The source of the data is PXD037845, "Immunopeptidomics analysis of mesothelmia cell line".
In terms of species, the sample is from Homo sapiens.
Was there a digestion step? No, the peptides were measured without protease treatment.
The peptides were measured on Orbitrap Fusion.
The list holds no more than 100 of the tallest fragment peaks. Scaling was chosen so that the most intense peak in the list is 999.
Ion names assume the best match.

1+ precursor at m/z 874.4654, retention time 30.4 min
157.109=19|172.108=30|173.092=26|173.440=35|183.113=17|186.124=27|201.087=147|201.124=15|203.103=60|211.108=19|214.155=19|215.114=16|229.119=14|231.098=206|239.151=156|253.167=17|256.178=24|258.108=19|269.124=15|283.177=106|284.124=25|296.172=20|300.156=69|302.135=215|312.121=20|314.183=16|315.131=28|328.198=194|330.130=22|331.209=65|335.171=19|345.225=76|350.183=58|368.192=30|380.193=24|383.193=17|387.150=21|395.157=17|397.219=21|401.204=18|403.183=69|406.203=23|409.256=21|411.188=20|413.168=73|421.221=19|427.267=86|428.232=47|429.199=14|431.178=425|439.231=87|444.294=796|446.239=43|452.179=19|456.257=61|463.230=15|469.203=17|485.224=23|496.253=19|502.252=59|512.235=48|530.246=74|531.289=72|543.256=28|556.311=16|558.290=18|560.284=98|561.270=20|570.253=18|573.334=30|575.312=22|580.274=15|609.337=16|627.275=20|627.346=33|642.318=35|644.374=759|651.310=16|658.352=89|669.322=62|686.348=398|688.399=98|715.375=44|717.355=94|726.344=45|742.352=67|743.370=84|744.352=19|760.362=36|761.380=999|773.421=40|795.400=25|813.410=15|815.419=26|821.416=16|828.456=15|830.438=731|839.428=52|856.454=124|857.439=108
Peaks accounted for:
345.225,y(3) +RGL
444.294,y(4) +V
573.334,y(5) +E
644.374,y(6) +A
773.421,y(7) +E
231.098,b(2) +TE
302.135,b(3) +A
431.178,b(4) +E
530.246,b(5) +V
686.348,b(6) +R
743.370,b(7) +G
427.267,y(4)-17
556.311,y(5)-17
627.346,y(6)-17
413.168,b(4)-18
512.235,b(5)-18
669.322,b(6)-17
726.344,b(7)-17
203.103,a(2)
403.183,a(4)
502.252,a(5)
658.352,a(6)
715.375,a(7)
856.454,parent-18
857.439,parent-17
173.092,internal EA-28
201.087,internal EA
201.124,internal EV-28
211.108,internal EV-18
229.119,internal EV
256.178,internal VR
300.156,internal AEV
312.121,internal EAE-18
330.130,internal EAE
429.199,internal EAEV
456.257,internal AEVR
Peptide candidates:
#1 TEAEVRGL 99%
Chemical formula: C36H63N11O14; Precursor mass error: +2.9 ppm; Intensity explained: 53%; Bond coverage: 7 of 7; Protein match: Serine/threonine-protein phosphatase PP1-beta catalytic subunit (PPP1CB, P62140); Residues: 30-37; Observed mass: 873.458 Da